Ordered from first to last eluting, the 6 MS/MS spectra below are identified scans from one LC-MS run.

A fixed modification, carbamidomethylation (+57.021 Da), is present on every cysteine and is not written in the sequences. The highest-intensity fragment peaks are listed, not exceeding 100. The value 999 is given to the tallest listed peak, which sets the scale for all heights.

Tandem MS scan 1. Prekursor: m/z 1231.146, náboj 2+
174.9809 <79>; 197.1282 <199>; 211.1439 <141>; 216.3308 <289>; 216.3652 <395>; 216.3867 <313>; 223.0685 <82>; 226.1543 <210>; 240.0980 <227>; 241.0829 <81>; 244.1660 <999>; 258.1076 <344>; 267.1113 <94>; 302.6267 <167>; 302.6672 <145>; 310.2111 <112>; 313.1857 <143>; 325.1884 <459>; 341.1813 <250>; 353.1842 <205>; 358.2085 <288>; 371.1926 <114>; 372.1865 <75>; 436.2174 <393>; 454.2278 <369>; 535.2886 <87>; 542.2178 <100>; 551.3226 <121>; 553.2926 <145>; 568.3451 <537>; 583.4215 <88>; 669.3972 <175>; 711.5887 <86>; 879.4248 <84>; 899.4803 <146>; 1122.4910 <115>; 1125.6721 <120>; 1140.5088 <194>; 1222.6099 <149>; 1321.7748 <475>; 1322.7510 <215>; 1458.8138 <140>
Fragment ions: int. PV = 197.1282, int. PL = 211.1439, y2-18 = 226.1543, b2-18 = 240.0980, b2-17 = 241.0829, y2 = 244.1660, b2 = 258.1076, int. EH = 267.1113, int. PVL = 310.2111, int. PLN = 325.1884, y3-17 = 341.1813, b3-18 = 353.1842, y3 = 358.2085, b3 = 371.1926, b4-18 = 454.2278, y5-17 = 551.3226, b5-18 = 553.2926, y5 = 568.3451, y6 = 669.3972, y8 = 899.4803, b10-18 = 1122.4910, y10 = 1125.6721, b10 = 1140.5088, precursor-17^2+ = 1222.6099, y12 = 1321.7748, y13 = 1458.8138
Suggested sequence: EQLTVSSEEHPVLLTETPLNPK
Probability correct: 0.90
Other contenders: none
Precursor neutral mass: 2460.277 Da
Order not shown by the fragments: E1-Q2, T4-E9, P11-V12, T15-E16, P18-L19, P21-K22

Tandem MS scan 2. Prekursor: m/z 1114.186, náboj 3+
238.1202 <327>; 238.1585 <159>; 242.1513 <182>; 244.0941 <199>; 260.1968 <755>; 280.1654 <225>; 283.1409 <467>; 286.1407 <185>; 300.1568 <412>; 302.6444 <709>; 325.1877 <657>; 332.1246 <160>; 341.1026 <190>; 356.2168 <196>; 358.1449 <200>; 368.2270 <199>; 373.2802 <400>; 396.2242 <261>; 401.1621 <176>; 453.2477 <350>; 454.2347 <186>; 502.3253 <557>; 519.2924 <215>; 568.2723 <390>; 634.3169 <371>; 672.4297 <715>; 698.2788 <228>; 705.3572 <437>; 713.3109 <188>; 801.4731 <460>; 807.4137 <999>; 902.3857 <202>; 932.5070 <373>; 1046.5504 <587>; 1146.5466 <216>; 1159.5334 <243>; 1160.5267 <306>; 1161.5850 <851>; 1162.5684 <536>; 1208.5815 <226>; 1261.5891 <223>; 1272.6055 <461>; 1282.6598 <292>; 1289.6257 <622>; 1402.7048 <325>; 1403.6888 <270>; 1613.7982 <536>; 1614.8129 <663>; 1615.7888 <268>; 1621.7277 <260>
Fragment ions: int. IQ = 242.1513, int. QD = 244.0941, y2 = 260.1968, int. GLD = 286.1407, int. LDA = 300.1568, int. LEL = 356.2168, y3 = 373.2802, y4 = 502.3253, b5 = 519.2924, b11^2+ = 568.2723, b6 = 634.3169, y6 = 672.4297, b7 = 705.3572, y7 = 801.4731, y8 = 932.5070, y9 = 1046.5504, y10 = 1161.5850, y11-17 = 1272.6055, y11 = 1289.6257, y12 = 1402.7048
Suggested sequence: GKYGLDACNVGDEGGFAP(ox)NIQDNMEGLELLK
Probability correct: 0.90
Other contenders: none
Precursor neutral mass: 3339.536 Da
Order not shown by the fragments: G1-L5, C8-G11, D12-N19, G26-L27, L30-K31

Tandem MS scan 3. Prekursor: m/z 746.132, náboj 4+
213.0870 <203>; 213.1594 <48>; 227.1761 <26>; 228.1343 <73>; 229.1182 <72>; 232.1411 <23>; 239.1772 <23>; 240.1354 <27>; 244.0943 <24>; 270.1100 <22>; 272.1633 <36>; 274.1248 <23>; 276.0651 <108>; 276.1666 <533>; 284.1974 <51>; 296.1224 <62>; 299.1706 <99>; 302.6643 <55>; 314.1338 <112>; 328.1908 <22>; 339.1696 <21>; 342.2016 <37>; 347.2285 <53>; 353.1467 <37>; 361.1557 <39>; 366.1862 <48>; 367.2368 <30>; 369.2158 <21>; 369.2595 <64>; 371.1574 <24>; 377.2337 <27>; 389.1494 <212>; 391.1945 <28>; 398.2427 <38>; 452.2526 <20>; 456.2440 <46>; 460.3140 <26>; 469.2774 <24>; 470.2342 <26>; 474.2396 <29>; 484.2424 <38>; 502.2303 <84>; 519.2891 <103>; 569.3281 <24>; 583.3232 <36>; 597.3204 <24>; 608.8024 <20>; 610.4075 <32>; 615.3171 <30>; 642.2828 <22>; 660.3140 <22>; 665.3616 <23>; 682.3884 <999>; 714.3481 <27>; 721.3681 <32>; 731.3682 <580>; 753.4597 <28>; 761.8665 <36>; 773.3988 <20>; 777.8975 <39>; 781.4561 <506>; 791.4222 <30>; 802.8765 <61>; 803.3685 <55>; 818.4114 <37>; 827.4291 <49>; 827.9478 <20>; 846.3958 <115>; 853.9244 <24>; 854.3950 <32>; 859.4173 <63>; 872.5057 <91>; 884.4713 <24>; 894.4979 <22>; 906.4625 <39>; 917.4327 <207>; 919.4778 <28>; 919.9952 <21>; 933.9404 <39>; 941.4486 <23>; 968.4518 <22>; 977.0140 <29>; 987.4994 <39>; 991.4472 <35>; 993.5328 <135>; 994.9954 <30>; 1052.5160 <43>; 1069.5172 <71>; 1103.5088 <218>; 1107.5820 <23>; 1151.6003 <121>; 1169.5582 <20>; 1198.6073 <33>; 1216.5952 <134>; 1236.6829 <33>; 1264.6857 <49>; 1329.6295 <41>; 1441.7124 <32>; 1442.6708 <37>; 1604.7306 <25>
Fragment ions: int. PD = 213.0870, b2 = 213.1594, int. LL = 227.1761, int. DI = 229.1182, int. CD = 276.0651, y2 = 276.1666, int. GLL = 284.1974, int. PTD-18 = 296.1224, int. PTD = 314.1338, int. DIL = 342.2016, y6^2+ = 366.1862, b3 = 369.2595, int. PDTG = 371.1574, int. LCD = 389.1494, y3 = 391.1945, int. RPTD = 470.2342, int. PDTGL = 484.2424, int. LLCD = 502.2303, y4 = 519.2891, int. PDTGLL = 597.3204, y10^2+ = 608.8024, b6-17 = 665.3616, b6 = 682.3884, y6-17 = 714.3481, y25^4+ = 721.3681, y6 = 731.3682, a7 = 753.4597, b7 = 781.4561, y13^2+ = 802.8765, b15-17^2+ = 818.4114, y7 = 846.3958, y14^2+ = 859.4173, y8 = 917.4327, b9 = 993.5328, y17^2+ = 994.9954, y18^2+ = 1052.5160, y9 = 1103.5088, b11 = 1151.6003, y10 = 1216.5952, b12 = 1264.6857, y25^2+ = 1441.7124, y13 = 1604.7306
Suggested sequence: VLRPTDVPDTGLLCDILWADPDKDTR
Probability correct: 0.99
Other contenders: none
Precursor neutral mass: 2980.499 Da
Order not shown by the fragments: P4-D6, T10-G11, C14-I16, P21-D22, T25-R26

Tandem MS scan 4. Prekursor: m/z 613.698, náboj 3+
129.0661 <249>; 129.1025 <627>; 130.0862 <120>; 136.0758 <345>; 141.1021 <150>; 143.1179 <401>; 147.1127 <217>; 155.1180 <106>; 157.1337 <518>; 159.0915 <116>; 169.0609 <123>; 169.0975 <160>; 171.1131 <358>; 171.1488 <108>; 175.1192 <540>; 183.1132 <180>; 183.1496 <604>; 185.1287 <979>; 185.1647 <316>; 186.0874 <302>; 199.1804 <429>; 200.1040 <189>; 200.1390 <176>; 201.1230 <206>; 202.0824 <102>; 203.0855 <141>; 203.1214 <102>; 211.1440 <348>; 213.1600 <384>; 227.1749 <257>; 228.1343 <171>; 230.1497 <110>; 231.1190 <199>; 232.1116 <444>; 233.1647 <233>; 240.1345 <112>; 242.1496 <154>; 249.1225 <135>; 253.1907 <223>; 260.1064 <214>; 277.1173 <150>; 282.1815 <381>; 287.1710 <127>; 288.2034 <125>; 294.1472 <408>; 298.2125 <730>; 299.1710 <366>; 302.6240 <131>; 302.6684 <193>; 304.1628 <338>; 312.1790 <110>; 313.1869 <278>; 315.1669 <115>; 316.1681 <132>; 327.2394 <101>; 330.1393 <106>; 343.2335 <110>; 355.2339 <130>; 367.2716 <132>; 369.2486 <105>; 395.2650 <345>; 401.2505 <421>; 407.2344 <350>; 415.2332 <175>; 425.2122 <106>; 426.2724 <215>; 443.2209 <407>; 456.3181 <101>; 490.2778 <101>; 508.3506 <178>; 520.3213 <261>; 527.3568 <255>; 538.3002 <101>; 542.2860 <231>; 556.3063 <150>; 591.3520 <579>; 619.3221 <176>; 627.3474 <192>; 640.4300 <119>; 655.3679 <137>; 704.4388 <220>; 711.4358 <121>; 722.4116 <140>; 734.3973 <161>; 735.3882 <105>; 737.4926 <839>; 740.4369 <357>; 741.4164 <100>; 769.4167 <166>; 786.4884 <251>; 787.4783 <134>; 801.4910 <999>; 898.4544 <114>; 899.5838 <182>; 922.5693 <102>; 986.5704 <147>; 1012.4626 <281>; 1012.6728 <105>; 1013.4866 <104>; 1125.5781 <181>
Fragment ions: y1-18 = 129.1025, y1-17 = 130.0862, y1 = 147.1127, a2 = 157.1337, b2 = 185.1287, int. SGG = 202.0824, int. GGI = 228.1343, y2-64 = 230.1497, int. LGA = 242.1496, y2-17 = 277.1173, int. PLA = 282.1815, y2 = 294.1472, b3 = 298.2125, int. IGQ = 299.1710, int. SGGI = 315.1669, y3-64 = 343.2335, int. AILG = 355.2339, y7-64^2+ = 369.2486, int. PLAL = 395.2650, y7^2+ = 401.2505, y3 = 407.2344, y4-64 = 456.3181, int. PLALL = 508.3506, y4 = 520.3213, y5-64 = 527.3568, y5 = 591.3520, y6 = 704.4388, b9-18 = 722.4116, y7-64 = 737.4926, b9 = 740.4369, y7 = 801.4910, y9-64 = 922.5693, y9 = 986.5704
Suggested sequence: IAILGASGGIGQPLALLM(ox)K
Probability correct: 0.99
Other contenders: none
Precursor neutral mass: 1838.072 Da
Order not shown by the fragments: I1-A2, L4-G9, G11-Q12

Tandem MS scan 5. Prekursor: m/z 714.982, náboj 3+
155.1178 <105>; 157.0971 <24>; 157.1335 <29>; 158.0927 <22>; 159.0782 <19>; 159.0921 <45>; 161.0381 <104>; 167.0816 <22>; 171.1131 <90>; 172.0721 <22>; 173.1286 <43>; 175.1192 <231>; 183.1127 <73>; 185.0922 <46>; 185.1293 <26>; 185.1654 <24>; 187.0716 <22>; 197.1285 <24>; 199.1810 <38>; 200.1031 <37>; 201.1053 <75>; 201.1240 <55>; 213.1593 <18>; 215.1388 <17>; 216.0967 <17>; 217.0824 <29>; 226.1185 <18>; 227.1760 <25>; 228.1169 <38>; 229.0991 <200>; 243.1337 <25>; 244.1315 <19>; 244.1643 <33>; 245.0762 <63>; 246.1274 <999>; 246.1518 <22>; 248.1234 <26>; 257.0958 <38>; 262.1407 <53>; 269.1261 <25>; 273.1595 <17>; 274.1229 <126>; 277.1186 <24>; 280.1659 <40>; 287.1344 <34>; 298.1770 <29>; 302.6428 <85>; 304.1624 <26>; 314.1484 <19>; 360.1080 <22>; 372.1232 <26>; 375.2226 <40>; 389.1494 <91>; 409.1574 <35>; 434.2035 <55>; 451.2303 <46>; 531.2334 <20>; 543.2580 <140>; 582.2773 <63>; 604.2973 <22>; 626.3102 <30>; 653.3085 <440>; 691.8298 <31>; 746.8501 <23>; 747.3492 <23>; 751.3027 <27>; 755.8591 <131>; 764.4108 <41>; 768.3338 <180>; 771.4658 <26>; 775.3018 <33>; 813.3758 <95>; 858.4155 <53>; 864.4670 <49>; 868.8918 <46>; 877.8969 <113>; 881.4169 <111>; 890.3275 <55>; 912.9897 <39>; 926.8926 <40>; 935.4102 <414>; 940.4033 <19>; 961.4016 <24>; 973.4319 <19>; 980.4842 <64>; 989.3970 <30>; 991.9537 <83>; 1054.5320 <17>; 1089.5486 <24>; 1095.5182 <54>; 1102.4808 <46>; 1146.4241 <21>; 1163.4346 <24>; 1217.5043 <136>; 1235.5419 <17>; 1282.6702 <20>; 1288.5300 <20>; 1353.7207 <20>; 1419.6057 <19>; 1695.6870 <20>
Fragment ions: y1-17 = 158.0927, int. DA-28 = 159.0782, y1 = 175.1192, int. VI-28 = 185.1654, int. DA = 187.0716, int. VI = 213.1593, int. DE-28 = 217.0824, y3^2+ = 226.1185, int. DE = 245.0762, a2 = 246.1274, b2 = 274.1229, int. FE = 277.1186, y2-17 = 287.1344, y2 = 304.1624, b3 = 389.1494, y3-17 = 434.2035, y3 = 451.2303, int. DQMR = 531.2334, y4 = 582.2773, y10^2+ = 626.3102, y5 = 653.3085, y11^2+ = 691.8298, y12-18^2+ = 746.8501, y12-17^2+ = 747.3492, y6-17 = 751.3027, y12^2+ = 755.8591, y6 = 768.3338, y13^2+ = 813.3758, y14-18^2+ = 868.8918, y14^2+ = 877.8969, y7 = 881.4169, y15-17^2+ = 926.8926, y15^2+ = 935.4102, y8 = 980.4842, y16^2+ = 991.9537, y9 = 1095.5182, b9-17 = 1146.4241, b9 = 1163.4346
Suggested sequence: CLDEDQMRDVIDAMFER
Probability correct: 0.99
Other contenders: none
Precursor neutral mass: 2141.924 Da
Order not shown by the fragments: none

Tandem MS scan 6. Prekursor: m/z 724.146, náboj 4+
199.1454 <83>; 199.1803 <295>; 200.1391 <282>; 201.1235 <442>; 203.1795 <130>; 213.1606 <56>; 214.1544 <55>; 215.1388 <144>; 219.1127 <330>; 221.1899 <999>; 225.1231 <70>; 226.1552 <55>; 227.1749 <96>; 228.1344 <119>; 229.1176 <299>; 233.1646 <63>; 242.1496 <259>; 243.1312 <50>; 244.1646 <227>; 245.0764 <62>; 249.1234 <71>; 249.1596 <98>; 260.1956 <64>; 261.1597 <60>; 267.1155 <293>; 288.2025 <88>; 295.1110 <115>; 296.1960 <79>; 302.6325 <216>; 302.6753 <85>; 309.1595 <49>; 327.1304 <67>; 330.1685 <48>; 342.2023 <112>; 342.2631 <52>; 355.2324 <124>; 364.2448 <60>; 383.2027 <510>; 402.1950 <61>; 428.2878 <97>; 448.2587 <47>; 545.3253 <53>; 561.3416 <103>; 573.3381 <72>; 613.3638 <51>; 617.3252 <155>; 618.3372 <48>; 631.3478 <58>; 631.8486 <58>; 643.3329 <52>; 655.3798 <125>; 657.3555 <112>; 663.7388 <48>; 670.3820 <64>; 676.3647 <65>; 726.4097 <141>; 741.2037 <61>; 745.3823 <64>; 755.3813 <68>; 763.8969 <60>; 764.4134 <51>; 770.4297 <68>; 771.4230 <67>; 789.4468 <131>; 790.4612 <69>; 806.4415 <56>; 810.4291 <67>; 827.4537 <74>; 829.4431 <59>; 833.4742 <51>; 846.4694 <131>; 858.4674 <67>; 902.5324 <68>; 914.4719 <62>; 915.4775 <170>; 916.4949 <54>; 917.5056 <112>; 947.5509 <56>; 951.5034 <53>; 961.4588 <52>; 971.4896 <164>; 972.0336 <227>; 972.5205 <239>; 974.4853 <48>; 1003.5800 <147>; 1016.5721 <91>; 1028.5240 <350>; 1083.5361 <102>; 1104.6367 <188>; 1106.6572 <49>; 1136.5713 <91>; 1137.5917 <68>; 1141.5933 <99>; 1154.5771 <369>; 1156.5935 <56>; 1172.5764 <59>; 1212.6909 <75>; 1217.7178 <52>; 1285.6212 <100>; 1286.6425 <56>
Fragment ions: a2 = 214.1544, b2-17 = 225.1231, b2 = 242.1496, y2 = 260.1956, b3 = 355.2324, y5 = 655.3798, y6 = 726.4097, b13-17^2+ = 755.3813, b13^2+ = 763.8969, y15^2+ = 806.4415, b7-17 = 810.4291, b7 = 827.4537, y8 = 914.4719, y9 = 971.4896, y10 = 1028.5240, y11 = 1141.5933, y21^2+ = 1156.5935
Suggested sequence: IQLINNMLDKVDELIIGGGMAFTFLK
Probability correct: 0.99
Other contenders: none
Precursor neutral mass: 2892.555 Da
Order not shown by the fragments: I1-Q2, I4-N5, N6-M7, L8-V11, D12-E13, G19-M20, F22-F24, L25-K26

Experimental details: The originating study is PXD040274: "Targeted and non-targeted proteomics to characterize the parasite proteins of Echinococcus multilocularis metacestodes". In terms of species, the sample is from Echinococcus multilocularis. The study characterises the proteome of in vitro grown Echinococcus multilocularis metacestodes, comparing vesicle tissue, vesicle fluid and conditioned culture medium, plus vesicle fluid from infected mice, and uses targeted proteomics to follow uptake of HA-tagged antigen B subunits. Sample details: material: metacestode vesicle tissue; method: nanoLC C18, Q Exactive, data-dependent label-free. The proteins had been digested by trypsin. Spectra were acquired by HCD fragmentation.